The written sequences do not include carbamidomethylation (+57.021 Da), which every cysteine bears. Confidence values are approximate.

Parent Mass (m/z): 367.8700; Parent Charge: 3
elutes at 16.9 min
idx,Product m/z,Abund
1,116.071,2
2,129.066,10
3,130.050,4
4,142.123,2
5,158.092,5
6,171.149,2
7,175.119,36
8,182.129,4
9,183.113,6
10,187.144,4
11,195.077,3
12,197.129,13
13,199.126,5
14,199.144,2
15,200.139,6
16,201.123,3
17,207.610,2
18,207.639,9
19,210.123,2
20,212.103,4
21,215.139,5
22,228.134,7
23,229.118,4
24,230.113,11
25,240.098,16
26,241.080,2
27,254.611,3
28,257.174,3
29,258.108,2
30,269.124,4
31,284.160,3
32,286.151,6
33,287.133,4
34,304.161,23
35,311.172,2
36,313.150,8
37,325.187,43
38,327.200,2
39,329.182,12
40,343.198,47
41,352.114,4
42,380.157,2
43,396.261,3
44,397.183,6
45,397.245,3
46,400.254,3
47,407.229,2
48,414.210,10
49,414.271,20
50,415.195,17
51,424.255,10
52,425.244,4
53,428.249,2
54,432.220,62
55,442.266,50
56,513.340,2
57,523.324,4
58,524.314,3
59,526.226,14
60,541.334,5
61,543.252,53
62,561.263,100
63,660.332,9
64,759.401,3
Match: LTQVVEQER
Confidence: 90%
Alternatives: none
PTMs: none
Elemental formula: C46H80N14O17
Monoisotopic mass: 1100.5826 Da
Share of listed intensity explained: 85%
Protein match: Soluble scavenger receptor cysteine-rich domain-containing protein SSC5D (SSC5D, A1L4H1)
Protein's organism: Homo sapiens
Neutral mass: 1100.588 Da
Stretches of unproven order: L1-T2
Peak annotations:
561.26,y(4)
432.22,y(3)
543.25,y(4)-18
442.27,b(4)
343.20,b(3)
325.19,b(3)-18
175.12,y(1)
304.16,y(2)
414.27,a(4)
415.20,y(3)-17
240.10,EQ-18 internal
197.13,b(2)-18
329.18,TQV internal
230.11,TQ internal
414.21,y(3)-18
424.26,b(4)-18
660.33,y(5)
228.13,QV internal
200.14,QV-28 internal
286.15,y(2)-18
158.09,y(1)-17
541.33,b(5)
215.14,b(2)
287.13,y(2)-17
229.12,VE internal
212.10,TQ-18 internal
523.32,b(5)-18
425.24,b(4)-17
187.14,a(2)
759.40,y(6)
201.12,VE-28 internal
258.11,EQ internal
311.17,TQV-18 internal
513.34,a(5)
207.61,y(3)-18(2+)
199.14,VV internal
428.25,TQVV internal
171.15,VV-28 internal
327.20,QVV internal

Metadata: The sample originates from Homo sapiens. For digestion, trypsin was used. Note that fragmentation was by HCD.